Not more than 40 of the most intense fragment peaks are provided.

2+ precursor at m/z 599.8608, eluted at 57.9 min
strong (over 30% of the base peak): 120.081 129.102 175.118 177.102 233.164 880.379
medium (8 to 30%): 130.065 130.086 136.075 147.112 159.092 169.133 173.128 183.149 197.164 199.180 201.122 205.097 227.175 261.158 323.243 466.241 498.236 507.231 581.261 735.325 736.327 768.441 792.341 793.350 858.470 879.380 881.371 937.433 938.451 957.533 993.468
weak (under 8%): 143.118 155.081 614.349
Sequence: KLVPWVDTIK
Probability correct: 90%
Runners-up: none close
Mass error: -4.2 ppm
Matched intensity: 18%
Bonds covered: 3 of 9
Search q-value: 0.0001
Identified fragments: 129.102 -> y1-H2O, 130.086 -> y1-NH3, 147.112 -> y1, 159.092 -> imm(W), 323.243 -> b3-H2O, 858.470 -> y7, 957.533 -> y8

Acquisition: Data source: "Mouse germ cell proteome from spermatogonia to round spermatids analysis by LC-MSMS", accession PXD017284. Taxonomy: Mus musculus. Conditions of this sample: material: male germ cells; fraction: fraction 5. Protease: trypsin. Mass spectrometer: Q Exactive HF. Fragmentation method: HCD.